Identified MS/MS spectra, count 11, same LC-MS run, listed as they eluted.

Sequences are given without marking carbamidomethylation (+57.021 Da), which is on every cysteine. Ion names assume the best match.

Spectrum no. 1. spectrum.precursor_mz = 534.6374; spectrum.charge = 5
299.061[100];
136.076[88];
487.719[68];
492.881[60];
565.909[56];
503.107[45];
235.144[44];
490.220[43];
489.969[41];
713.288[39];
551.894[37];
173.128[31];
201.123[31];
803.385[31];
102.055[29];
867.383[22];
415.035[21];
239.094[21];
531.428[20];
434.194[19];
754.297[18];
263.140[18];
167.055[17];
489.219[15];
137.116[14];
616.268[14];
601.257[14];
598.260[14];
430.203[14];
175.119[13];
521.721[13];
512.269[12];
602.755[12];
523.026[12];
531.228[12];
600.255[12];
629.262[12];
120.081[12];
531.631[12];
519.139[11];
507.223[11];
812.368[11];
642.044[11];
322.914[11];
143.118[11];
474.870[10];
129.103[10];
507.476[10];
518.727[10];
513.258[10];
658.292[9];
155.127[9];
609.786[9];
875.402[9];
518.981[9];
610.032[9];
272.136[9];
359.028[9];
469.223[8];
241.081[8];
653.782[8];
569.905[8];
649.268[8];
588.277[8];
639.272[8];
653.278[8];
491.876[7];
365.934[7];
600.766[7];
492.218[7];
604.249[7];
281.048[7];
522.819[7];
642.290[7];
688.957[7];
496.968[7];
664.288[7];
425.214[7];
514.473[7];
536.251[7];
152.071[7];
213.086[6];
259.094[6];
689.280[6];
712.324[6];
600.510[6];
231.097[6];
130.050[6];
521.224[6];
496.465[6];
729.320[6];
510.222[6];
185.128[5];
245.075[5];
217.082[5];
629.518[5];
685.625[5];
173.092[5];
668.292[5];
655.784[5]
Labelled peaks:
m/z 175.119: y1 +R
m/z 425.214: y3 +YS
m/z 588.277: y4 +Y
m/z 430.203: y6^2 +RD
m/z 487.719: y7^2 +D
m/z 489.219: y11^3
m/z 272.136: b2 +RD
m/z 598.260: b4 +YY
m/z 713.288: b5 +D
m/z 602.755: b9^2
m/z 565.909: b13^3
m/z 604.249: b14^3 +D
m/z 531.228: parent-NH3^5
m/z 492.218: internal YDRG
m/z 136.076: immonium Y
m/z 531.428: parent-NH3^5 isotope
m/z 531.631: parent-NH3^5 2nd isotope
Candidate peptides: {"RDYYDRGYDRGYDDRDYYSR": 0.90}
Formula: C115H157N35O40
Measured neutral mass: 2668.151 Da

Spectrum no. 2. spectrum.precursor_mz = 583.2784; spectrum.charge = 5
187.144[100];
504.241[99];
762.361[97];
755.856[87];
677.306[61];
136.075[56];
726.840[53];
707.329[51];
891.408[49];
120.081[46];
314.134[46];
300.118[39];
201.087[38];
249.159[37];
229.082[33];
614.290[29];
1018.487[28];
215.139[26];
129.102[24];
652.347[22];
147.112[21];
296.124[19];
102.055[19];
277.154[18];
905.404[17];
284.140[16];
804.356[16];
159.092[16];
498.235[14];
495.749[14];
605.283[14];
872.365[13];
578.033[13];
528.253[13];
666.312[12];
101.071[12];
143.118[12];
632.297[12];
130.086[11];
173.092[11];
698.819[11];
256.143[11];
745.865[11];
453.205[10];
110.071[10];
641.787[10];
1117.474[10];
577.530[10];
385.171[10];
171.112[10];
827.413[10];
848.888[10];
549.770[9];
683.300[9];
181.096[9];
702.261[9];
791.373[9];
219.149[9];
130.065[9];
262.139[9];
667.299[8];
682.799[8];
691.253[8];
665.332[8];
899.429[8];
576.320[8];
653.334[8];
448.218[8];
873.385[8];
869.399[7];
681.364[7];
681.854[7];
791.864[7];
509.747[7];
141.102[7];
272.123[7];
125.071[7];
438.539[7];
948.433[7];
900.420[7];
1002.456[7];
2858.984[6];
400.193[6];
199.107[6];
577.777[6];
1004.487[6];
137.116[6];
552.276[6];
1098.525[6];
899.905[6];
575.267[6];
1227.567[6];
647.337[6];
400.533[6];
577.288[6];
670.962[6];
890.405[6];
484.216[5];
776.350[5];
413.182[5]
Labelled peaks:
m/z 147.112: y1 +K
m/z 262.139: y2 +D
m/z 448.218: y3 +W
m/z 576.320: y4 +K
m/z 899.429: y7 +HAD
m/z 1098.525: y9 +AQ
m/z 549.770: y9^2
m/z 1227.567: y10 +E
m/z 614.290: y10^2
m/z 707.329: y11^2 +W
m/z 755.856: y12^2 +P
m/z 504.241: y12^3
m/z 791.373: y13^2 +A
m/z 848.888: y14^2 +D
m/z 632.297: y16^3 +PT
m/z 1004.487: y17^2 +I
m/z 215.139: b2 +TI
m/z 905.404: b8
m/z 453.205: b8^2
m/z 1018.487: b9 +I
m/z 509.747: b9^2
m/z 666.312: b12^2 +PTD
m/z 129.102: y1-H2O
m/z 130.086: y1-NH3
m/z 605.283: y10-H2O^2
m/z 698.819: y11-NH3^2
m/z 890.405: y15-H2O^2
m/z 187.144: a2
m/z 296.124: internal PTD-H2O
m/z 314.134: internal PTD
m/z 385.171: internal PTDA
m/z 413.182: internal PWE
m/z 484.216: internal APWE
m/z 101.071: immonium Q
m/z 102.055: immonium E
m/z 110.071: immonium H
m/z 159.092: immonium W
Candidate peptides: {"TIDNM[+15.9949]GKEIPTDAPWEAQHADKWDK": 0.99}
Formula: C127H190N34O43S
Measured neutral mass: 2911.356 Da

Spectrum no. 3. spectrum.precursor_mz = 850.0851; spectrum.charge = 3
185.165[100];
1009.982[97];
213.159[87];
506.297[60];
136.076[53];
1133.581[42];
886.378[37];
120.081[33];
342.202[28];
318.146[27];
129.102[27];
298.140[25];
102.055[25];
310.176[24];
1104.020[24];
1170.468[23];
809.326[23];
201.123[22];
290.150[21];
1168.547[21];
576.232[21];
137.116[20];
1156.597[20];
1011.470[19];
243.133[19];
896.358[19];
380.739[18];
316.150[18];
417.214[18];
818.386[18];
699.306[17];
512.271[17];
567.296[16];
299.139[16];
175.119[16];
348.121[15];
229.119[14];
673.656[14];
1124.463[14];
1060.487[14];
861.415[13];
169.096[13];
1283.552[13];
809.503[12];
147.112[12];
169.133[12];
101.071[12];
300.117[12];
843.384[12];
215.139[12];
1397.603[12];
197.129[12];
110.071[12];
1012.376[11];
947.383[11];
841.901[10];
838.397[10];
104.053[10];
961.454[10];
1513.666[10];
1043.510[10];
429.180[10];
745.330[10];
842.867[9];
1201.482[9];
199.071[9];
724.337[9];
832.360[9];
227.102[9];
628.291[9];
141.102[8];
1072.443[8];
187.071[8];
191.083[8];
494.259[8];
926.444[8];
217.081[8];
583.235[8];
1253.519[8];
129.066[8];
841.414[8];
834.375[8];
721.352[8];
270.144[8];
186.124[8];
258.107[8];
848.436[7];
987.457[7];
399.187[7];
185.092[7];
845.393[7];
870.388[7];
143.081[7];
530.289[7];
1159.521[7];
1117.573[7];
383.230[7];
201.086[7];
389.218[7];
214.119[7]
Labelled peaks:
m/z 147.112: y1 +K
m/z 310.176: y2 +Y
m/z 506.297: y4 +PV
m/z 1133.581: y10
m/z 567.296: y10^2
m/z 861.415: y16^2
m/z 961.454: y18^2 +AE
m/z 1009.982: y19^2 +P
m/z 1104.020: y21^2 +ST
m/z 1168.547: y22^2 +E
m/z 213.159: b2 +VL
m/z 342.202: b3 +E
m/z 129.102: y1-H2O
m/z 512.271: b5-H2O
m/z 185.165: a2
m/z 270.144: internal TPA
m/z 298.140: internal PAE
m/z 399.187: internal TPAE
m/z 628.291: internal PKDATD
m/z 102.055: immonium E
m/z 136.076: immonium Y
Candidate peptides: {"VLESTPAESSEGLDPKDATDPVYK": 0.90}
Formula: C110H174N26O43
Measured neutral mass: 2547.233 Da

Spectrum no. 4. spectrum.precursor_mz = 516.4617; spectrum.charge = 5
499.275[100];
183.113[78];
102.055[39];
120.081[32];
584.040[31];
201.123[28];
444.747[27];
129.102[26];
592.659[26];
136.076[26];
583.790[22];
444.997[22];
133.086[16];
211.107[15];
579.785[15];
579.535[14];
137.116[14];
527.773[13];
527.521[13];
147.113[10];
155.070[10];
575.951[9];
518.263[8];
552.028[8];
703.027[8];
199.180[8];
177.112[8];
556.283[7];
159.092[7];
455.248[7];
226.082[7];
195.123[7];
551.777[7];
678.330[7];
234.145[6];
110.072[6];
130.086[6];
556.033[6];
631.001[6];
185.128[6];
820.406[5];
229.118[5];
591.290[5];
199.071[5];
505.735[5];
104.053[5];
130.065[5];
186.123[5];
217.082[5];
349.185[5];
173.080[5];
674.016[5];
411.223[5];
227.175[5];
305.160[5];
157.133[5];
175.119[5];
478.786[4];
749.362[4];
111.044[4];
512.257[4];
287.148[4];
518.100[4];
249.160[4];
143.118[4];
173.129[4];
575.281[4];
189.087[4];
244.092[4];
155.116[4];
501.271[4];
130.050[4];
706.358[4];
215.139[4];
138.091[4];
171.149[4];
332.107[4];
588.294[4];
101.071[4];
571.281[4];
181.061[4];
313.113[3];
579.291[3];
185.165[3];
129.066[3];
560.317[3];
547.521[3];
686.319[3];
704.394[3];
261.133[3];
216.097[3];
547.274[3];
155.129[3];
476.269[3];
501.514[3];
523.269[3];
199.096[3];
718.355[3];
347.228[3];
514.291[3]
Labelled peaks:
m/z 147.113: y1 +K
m/z 234.145: y2 +S
m/z 347.228: y3 +L
m/z 476.269: y4 +E
m/z 678.330: y6 +SD
m/z 749.362: y7 +A
m/z 820.406: y8 +A
m/z 592.659: y16^3
m/z 631.001: y17^3 +D
m/z 674.016: y18^3 +E
m/z 703.027: y19^3 +S
m/z 229.118: b2 +EV
m/z 129.102: y1-H2O
m/z 130.086: y1-NH3
m/z 287.148: y5-H2O^2
m/z 211.107: b2-H2O
m/z 102.055: a1
m/z 201.123: a2
m/z 332.107: internal SED
m/z 120.081: immonium F
Candidate peptides: {"EVENSEDPKFREAVKAASDELSK": 0.99}
Formula: C109H176N30O42
Measured neutral mass: 2577.272 Da

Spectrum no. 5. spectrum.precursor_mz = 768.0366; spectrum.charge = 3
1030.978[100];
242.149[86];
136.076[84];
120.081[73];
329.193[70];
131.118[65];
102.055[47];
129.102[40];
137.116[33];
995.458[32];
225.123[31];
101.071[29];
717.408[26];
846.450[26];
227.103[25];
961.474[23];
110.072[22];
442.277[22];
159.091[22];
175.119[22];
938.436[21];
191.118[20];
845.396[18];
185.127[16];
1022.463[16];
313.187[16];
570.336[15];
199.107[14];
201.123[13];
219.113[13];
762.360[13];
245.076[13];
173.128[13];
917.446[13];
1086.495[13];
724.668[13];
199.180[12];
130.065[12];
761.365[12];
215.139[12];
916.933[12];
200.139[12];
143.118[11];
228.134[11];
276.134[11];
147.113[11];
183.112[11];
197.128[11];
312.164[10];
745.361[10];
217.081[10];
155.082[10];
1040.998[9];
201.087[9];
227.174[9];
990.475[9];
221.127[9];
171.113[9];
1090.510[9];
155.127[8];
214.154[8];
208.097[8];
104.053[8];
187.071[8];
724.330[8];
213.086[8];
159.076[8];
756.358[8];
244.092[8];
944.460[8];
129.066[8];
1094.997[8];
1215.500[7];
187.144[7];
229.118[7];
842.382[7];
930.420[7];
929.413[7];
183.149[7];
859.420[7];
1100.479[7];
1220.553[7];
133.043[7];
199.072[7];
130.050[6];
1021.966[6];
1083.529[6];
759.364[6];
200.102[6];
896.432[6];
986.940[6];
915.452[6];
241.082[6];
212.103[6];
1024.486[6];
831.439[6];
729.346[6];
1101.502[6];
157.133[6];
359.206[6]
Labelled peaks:
m/z 175.119: y1 +R
m/z 329.193: y3 +PG
m/z 442.277: y4 +I
m/z 570.336: y5 +Q
m/z 717.408: y6 +F
m/z 359.206: y6^2
m/z 846.450: y7 +E
m/z 961.474: y8 +N[+0.9840]
m/z 1090.510: y9 +E
m/z 845.396: y14^2
m/z 938.436: y15^2 +W
m/z 995.458: y16^2 +N
m/z 1030.978: y17^2 +A
m/z 1094.997: y18^2 +Q
m/z 242.149: b2 +LQ
m/z 313.187: b3 +A
m/z 1083.529: b9
m/z 312.164: y3-NH3
m/z 986.940: y16-NH3^2
m/z 1021.966: y17-H2O^2
m/z 1022.463: y17-NH3^2
m/z 1086.495: y18-NH3^2
m/z 225.123: b2-NH3
m/z 214.154: a2
m/z 762.360: parent-NH3^3
m/z 155.082: internal PG
m/z 200.102: internal QA
m/z 201.087: internal AE
m/z 217.081: internal EN[+0.9840]-CO
m/z 245.076: internal EN[+0.9840]
m/z 276.134: internal FQ
m/z 101.071: immonium Q
m/z 102.055: immonium E
m/z 120.081: immonium F
m/z 159.091: immonium W
Candidate peptides: {"LQANWNRAEEEN[+0.9840]EFQIPGR": 0.99}
Formula: C99H148N30O34
Measured neutral mass: 2301.088 Da

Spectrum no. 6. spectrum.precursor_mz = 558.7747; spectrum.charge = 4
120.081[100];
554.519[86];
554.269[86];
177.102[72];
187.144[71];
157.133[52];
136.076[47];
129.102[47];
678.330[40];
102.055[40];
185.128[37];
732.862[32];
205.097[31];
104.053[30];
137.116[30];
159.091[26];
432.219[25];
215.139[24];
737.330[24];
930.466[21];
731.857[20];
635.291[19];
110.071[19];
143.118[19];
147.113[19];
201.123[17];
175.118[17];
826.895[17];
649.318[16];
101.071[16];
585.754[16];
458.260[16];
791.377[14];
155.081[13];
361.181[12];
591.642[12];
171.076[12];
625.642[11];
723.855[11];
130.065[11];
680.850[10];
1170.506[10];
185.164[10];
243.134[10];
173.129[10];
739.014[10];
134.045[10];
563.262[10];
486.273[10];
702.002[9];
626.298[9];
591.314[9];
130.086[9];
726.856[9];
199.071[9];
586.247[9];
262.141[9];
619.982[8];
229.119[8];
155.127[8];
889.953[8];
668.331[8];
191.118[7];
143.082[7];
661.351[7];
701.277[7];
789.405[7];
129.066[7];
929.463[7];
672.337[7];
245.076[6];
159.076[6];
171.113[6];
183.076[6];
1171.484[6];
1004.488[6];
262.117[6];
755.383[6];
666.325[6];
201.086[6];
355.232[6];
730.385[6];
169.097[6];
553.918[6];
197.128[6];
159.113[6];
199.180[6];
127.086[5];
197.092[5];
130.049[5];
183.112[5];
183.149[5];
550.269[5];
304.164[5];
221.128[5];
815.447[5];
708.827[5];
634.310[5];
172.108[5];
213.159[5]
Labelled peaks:
m/z 175.118: y1 +R
m/z 304.164: y2 +E
m/z 361.181: y3 +G
m/z 432.219: y4 +A
m/z 563.262: y5 +M
m/z 625.642: y16^3
m/z 649.318: y17^3 +A
m/z 678.330: y18^3 +S
m/z 702.002: y19^3 +A
m/z 183.076: b2-NH3
m/z 726.856: b13-NH3^2
m/z 791.377: b14-NH3^2
m/z 826.895: b15-NH3^2
m/z 101.071: a1
m/z 172.108: a2
m/z 554.269: parent-H2O^4
m/z 554.519: parent-NH3^4
m/z 102.055: immonium E
m/z 104.053: immonium M
Candidate peptides: {"QASAAEDRIRELEEAMAGER": 0.90}
Formula: C89H150N30O35S
Measured neutral mass: 2231.070 Da

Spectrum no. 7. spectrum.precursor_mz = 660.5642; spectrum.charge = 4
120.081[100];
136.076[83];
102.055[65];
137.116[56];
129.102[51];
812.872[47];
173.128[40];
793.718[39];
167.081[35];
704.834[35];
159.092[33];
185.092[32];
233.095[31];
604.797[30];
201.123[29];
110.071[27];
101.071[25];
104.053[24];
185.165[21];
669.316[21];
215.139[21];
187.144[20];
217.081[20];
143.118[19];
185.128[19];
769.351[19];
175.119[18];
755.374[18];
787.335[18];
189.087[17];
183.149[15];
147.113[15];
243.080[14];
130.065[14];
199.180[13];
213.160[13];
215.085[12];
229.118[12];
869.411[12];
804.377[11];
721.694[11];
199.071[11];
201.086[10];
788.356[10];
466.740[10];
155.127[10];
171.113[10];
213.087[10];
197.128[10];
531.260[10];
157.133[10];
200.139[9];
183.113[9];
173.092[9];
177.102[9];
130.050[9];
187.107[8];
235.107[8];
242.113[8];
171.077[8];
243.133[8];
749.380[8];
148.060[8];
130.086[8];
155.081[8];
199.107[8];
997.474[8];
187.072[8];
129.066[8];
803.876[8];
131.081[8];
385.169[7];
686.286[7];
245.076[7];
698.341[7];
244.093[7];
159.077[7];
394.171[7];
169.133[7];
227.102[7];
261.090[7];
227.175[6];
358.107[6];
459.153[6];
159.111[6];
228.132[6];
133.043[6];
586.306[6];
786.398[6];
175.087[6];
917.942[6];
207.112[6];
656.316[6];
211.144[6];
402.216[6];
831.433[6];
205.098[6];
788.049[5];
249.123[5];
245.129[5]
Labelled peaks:
m/z 175.119: y1 +R
m/z 187.107: y4^3 +NRN
m/z 402.216: y6^2 +IM
m/z 466.740: y7^2 +E
m/z 531.260: y8^2 +E
m/z 604.797: y9^2 +F
m/z 669.316: y10^2 +E
m/z 704.834: y11^2 +A
m/z 769.351: y12^2 +E
m/z 812.872: y13^2 +S
m/z 869.411: y14^2 +L
m/z 917.942: y15^2 +P
m/z 721.694: y18^3 +ART
m/z 755.374: y19^3 +T
m/z 793.718: y20^3 +D
m/z 261.090: b2 +EM
m/z 786.398: y6-NH3
m/z 243.080: b2-H2O
m/z 358.107: b3-H2O
m/z 459.153: b4-H2O
m/z 686.286: b6-H2O
m/z 787.335: b7-H2O
m/z 394.171: b7-H2O^2
m/z 997.474: b9-H2O
m/z 102.055: a1
m/z 233.095: a2
m/z 104.053: immonium M
m/z 120.081: immonium F
Candidate peptides: {"EMDTARTPLSEAEFEEIMNRNR": 0.99}
Formula: C108H175N33O40S2
Measured neutral mass: 2638.228 Da

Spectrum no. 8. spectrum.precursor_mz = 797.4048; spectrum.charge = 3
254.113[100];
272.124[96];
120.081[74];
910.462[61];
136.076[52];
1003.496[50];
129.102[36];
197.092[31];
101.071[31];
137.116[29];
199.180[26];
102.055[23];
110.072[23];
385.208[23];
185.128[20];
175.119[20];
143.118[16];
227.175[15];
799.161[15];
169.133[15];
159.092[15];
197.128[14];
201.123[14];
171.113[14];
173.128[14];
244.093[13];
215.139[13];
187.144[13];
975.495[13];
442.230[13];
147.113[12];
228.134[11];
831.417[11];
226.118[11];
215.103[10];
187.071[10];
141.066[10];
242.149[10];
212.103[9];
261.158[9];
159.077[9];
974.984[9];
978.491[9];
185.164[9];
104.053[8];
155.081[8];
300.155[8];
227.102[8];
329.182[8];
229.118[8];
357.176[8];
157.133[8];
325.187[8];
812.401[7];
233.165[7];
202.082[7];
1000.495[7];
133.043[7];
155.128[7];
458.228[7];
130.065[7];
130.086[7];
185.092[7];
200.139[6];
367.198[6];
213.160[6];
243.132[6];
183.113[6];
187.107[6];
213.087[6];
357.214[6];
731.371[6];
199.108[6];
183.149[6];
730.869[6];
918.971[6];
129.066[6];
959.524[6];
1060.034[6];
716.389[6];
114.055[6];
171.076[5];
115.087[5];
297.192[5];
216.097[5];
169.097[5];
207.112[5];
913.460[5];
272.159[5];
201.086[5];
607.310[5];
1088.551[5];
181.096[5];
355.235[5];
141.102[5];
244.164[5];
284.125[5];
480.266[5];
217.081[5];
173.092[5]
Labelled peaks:
m/z 175.119: y1 +R
m/z 959.524: y8
m/z 480.266: y8^2
m/z 730.869: y13^2
m/z 812.401: y14^2 +Y
m/z 910.462: y16^2 +PV
m/z 974.984: y17^2 +E
m/z 1003.496: y18^2 +G
m/z 1060.034: y19^2 +L
m/z 1088.551: y20^2 +G
m/z 114.055: b1 +[+42.0106]-A
m/z 215.103: b2 +T
m/z 272.124: b3 +G
m/z 385.208: b4 +L
m/z 442.230: b5 +G
m/z 197.092: b2-H2O
m/z 254.113: b3-H2O
m/z 367.198: b4-H2O
m/z 187.107: a2
m/z 357.214: a4
m/z 228.134: internal GLG
m/z 272.159: internal TGL
m/z 284.125: internal GEP
m/z 300.155: internal LGE
m/z 329.182: internal TGLG
m/z 357.176: internal GLGE
m/z 102.055: immonium E
m/z 136.076: immonium Y
m/z 731.371: y13^2 isotope
Candidate peptides: {"[+42.0106]-ATGLGEPVYGLSEDEGESRILR": 0.90}
Formula: C102H164N28O38
Measured neutral mass: 2389.193 Da

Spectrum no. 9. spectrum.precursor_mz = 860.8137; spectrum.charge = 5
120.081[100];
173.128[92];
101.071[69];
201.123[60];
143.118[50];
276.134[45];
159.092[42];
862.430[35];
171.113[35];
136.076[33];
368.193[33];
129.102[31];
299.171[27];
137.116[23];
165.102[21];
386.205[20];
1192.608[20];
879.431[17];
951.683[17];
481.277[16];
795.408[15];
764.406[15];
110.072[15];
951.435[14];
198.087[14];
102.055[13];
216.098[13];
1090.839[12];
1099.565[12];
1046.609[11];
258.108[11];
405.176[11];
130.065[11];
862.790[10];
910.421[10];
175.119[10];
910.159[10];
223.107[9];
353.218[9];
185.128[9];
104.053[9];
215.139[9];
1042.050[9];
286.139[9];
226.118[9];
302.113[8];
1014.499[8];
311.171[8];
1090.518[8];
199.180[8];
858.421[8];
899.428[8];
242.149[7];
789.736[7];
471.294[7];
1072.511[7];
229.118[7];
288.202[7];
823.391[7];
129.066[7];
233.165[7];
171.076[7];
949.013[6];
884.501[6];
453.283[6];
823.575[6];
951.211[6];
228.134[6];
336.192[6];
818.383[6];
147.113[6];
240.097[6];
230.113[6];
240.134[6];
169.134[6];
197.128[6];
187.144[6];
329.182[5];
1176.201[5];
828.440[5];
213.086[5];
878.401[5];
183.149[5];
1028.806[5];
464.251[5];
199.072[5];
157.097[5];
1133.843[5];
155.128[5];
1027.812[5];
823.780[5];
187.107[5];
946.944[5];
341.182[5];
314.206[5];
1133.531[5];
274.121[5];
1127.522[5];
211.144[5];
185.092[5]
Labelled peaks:
m/z 175.119: y1 +R
m/z 288.202: y2 +L
m/z 764.406: y7
m/z 879.431: y8 +N[+0.9840]
m/z 1014.499: y18^2
m/z 1027.812: y27^3
m/z 1090.518: y29^3 +GM
m/z 1176.201: y31^3 +EQ
m/z 171.113: b2 +GL
m/z 299.171: b3 +Q
m/z 386.205: b4 +S
m/z 1127.522: y20-NH3^2
m/z 368.193: b4-H2O
m/z 481.277: b5-H2O
m/z 143.118: a2
m/z 311.171: internal LQS-H2O
m/z 329.182: internal LQS
m/z 405.176: internal FQE
m/z 101.071: immonium Q
m/z 102.055: immonium E
m/z 104.053: immonium M
m/z 110.072: immonium H
m/z 120.081: immonium F
m/z 136.076: immonium Y
m/z 159.092: immonium W
Candidate peptides: {"GLQSIFQEQGMAESVHTWQDHGYLATYTNKN[+0.9840]GSFANLR": 0.90}
Formula: C189H279N53O61S
Measured neutral mass: 4299.032 Da

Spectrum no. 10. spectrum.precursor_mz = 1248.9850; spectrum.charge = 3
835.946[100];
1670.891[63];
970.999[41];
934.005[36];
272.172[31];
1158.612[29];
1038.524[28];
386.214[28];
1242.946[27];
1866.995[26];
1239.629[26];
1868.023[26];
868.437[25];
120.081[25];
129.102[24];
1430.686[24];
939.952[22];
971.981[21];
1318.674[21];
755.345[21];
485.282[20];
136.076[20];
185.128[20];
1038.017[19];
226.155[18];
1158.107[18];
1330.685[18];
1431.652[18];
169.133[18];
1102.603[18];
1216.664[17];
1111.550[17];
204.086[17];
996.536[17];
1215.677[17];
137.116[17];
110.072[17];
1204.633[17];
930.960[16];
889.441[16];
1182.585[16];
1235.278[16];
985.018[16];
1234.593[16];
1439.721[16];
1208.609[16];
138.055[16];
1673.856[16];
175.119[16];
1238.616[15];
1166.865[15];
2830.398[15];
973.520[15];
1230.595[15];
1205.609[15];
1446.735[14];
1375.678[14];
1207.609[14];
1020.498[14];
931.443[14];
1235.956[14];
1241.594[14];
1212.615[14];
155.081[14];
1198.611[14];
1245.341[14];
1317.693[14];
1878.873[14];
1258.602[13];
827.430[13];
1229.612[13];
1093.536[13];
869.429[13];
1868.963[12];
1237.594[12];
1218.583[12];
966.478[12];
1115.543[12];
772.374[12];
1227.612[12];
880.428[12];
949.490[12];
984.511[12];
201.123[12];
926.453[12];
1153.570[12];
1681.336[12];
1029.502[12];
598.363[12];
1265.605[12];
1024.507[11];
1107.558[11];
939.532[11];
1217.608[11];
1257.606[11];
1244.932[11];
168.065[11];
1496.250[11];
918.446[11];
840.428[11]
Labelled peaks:
m/z 175.119: y1 +R
m/z 272.172: y2 +P
m/z 386.214: y3 +N
m/z 485.282: y4 +V
m/z 598.363: y5 +I
m/z 939.532: y8 +NNL
m/z 1102.603: y9 +Y
m/z 1215.677: y10 +L
m/z 1670.891: y14
m/z 835.946: y14^2
m/z 1866.995: y16 +PV
m/z 934.005: y16^2
m/z 1158.107: y20^2
m/z 1317.693: y23^2 +FGD
m/z 201.123: b2 +LS
m/z 755.345: b7
m/z 868.437: b8 +L
m/z 996.536: b9 +K
m/z 1111.550: b10 +D
m/z 1258.602: b11 +F
m/z 1430.686: b13 +GD
m/z 772.374: b14^2 +L
m/z 889.441: b16^2 +SF
m/z 1878.873: b17 +T
m/z 939.952: b17^2
m/z 1038.017: b19^2 +PV
m/z 1265.605: b23^2
m/z 827.430: y14-NH3^2
m/z 1093.536: b10-H2O
m/z 1241.594: b11-NH3
m/z 880.428: b16-H2O^2
m/z 930.960: b17-H2O^2
m/z 931.443: b17-NH3^2
m/z 1029.502: b19-NH3^2
m/z 1242.946: parent-H2O^3
m/z 226.155: internal PK
m/z 110.072: immonium H
m/z 120.081: immonium F
m/z 136.076: immonium Y
m/z 1038.524: b19^2 isotope
m/z 1158.612: y20^2 isotope
Candidate peptides: {"LSSLGCHLKDFGDLSFTPVPKDDLYNNLIVNPR": 0.99}
Formula: C168H262N44O51S
Measured neutral mass: 3743.933 Da

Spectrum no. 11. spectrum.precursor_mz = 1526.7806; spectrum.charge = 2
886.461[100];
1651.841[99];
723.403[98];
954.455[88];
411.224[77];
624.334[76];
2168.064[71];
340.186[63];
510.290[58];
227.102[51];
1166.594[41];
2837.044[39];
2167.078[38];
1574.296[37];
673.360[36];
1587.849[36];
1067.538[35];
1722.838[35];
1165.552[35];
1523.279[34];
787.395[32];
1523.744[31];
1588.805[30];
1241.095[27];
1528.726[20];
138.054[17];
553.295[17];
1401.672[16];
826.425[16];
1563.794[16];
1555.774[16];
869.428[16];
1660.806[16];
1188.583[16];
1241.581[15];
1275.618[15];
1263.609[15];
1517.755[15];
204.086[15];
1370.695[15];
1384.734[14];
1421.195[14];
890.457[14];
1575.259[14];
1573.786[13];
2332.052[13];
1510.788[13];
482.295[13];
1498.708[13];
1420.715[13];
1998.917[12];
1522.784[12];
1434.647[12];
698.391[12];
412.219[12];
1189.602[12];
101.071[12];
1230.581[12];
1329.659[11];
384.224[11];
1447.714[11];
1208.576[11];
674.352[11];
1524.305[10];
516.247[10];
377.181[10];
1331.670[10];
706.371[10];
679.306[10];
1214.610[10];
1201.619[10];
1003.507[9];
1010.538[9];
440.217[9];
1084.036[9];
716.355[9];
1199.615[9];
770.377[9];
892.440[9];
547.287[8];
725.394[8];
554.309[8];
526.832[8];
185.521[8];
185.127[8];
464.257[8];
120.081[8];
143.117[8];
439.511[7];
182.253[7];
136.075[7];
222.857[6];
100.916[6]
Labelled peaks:
m/z 464.257: y4
m/z 954.455: y8
m/z 1067.538: y9 +L
m/z 1166.594: y10 +V
m/z 1329.659: y11 +Y
m/z 1651.841: y14 +PPQ
m/z 826.425: y14^2
m/z 1722.838: y15 +A
m/z 2167.078: y19
m/z 1084.036: y19^2
m/z 1165.552: y20^2 +Y
m/z 440.217: b4
m/z 553.295: b5 +I
m/z 624.334: b6 +A
m/z 723.403: b7 +V
m/z 886.461: b8 +Y
m/z 1201.619: b11 +PAF
m/z 1401.672: b13 +EA
m/z 890.457: y8-CH4SO
m/z 706.371: b7-NH3
m/z 869.428: b8-NH3
m/z 412.219: a4
m/z 1517.755: parent-H2O^2
m/z 340.186: internal PEI
m/z 411.224: internal PEIA
m/z 510.290: internal PEIAV
m/z 101.071: immonium Q
m/z 120.081: immonium F
m/z 136.075: immonium Y
m/z 2168.064: y19 isotope
Candidate peptides: {"NVPEIAVYPAFEAPPQYVLPTYEM[+15.9949]AVK": 0.90}
Formula: C144H214N30O41S
Measured neutral mass: 3051.547 Da

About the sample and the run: The biological material was derived from Homo sapiens. Recorded for this sample: material: prostate tissue (FFPE radical prostatectomy); extract: whole cell protein extract, SAX fractionated; method: Super-SILAC spike-in reference, Q Exactive. Proteins were proteolysed with trypsin. Method used for fragmentation: HCD.